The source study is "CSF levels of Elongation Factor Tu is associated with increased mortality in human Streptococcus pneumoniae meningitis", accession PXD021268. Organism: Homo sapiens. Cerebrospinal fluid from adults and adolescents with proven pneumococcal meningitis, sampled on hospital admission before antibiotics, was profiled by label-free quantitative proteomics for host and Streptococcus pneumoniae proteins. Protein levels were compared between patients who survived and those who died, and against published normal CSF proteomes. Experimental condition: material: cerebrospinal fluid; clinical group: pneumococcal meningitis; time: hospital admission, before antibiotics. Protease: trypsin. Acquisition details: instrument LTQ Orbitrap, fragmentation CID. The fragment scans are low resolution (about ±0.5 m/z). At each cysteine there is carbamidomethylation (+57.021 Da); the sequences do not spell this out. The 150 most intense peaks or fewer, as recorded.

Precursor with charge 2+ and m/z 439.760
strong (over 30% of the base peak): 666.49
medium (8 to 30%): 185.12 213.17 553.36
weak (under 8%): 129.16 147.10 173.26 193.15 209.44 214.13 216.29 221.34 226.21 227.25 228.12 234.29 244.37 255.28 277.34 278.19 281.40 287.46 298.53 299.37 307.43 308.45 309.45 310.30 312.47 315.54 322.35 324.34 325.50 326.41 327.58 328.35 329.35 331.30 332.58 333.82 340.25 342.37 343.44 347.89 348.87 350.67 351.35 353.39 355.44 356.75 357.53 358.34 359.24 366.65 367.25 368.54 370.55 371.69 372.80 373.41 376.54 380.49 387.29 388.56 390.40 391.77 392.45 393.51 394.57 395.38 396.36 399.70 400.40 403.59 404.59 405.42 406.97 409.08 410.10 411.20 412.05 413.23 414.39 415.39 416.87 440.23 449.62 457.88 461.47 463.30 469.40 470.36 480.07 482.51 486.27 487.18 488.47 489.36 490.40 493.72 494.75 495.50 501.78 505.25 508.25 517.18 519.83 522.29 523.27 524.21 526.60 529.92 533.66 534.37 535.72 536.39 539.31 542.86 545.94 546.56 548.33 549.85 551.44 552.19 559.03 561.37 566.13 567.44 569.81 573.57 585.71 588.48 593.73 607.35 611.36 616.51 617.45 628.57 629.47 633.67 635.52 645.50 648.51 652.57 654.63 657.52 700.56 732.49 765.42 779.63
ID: DPPVLIPK
Estimated confidence: 95%
Calculated mass: 877.5273 Da
Matched intensity: 49%
Cleavages seen: 3 of 7
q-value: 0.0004
From protein: Multiple epidermal growth factor-like domains protein 10 (MEGF10, Q96KG7)
Location: 1035-1042
Species: Homo sapiens
Order not shown by the fragments: D1-P2, P3-V4, I6-K8
Interpreted peaks: a2 = 185.12, b2 = 213.17, y6 2+ = 333.82, y3 = 357.53, y3 13C = 358.34, b4 = 409.08, b4 13C = 410.10, b5 = 522.29, b5 13C = 523.27, y6 = 666.49